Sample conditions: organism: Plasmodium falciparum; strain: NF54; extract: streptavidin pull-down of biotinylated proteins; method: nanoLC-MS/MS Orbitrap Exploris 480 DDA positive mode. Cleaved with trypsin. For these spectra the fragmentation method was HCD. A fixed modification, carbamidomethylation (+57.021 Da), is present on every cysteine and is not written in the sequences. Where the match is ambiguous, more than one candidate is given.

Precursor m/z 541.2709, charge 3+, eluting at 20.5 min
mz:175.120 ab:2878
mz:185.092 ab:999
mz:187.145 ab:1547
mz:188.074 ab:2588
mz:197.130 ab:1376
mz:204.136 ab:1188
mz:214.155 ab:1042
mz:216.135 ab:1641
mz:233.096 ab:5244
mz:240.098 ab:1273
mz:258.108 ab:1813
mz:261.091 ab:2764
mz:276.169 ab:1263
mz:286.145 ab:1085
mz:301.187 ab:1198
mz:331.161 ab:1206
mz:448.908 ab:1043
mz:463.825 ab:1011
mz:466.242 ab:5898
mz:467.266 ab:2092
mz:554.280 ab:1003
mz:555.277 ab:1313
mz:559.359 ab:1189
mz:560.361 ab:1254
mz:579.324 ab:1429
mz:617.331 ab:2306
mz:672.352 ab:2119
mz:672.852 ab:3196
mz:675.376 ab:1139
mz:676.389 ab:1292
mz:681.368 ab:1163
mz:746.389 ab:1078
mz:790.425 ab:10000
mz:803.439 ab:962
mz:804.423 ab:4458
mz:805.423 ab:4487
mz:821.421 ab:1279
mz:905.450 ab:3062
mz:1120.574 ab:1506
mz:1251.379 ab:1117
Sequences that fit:
1) MEQLSKDPNIYQR, probability 99%
Calculated monoisotopic mass: 1620.7930 Da
Mass error: -1.3 ppm
Matched intensity: 56%
Bond coverage: 8 of 12
Peaks accounted for: y1 175.120 | int. SK 216.135 | a2 233.096 | int. EQ-H2O 240.098 | int. EQ 258.108 | b2 261.091 | int. SKD 331.161 | y3 466.242 | y4 579.324 | y10++ 617.331 | y11-H2O++ 672.352 | y11-NH3++ 672.852 | y11++ 681.368 | y6 790.425 | y7 905.450 | y9 1120.574